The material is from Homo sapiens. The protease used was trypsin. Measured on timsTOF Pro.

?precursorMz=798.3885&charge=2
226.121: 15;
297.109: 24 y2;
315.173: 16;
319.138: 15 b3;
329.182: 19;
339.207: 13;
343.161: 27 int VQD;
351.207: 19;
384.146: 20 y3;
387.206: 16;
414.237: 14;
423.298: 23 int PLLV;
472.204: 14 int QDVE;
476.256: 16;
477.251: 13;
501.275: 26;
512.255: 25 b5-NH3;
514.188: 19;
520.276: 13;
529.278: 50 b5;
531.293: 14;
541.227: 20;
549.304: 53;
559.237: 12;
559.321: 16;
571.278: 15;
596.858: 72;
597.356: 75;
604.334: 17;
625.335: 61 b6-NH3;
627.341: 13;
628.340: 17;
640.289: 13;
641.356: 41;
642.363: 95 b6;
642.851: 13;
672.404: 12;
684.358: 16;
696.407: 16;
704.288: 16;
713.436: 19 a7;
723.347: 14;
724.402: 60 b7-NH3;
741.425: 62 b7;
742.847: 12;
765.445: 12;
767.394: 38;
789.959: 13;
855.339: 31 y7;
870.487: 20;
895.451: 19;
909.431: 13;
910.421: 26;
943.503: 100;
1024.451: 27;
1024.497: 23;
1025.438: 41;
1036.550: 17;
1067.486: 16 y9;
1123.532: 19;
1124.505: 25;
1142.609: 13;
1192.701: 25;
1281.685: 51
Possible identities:
1. FGNPLLVQDVESYD | 80%
2. none of these | 20%
Observed mass: 1594.762 Da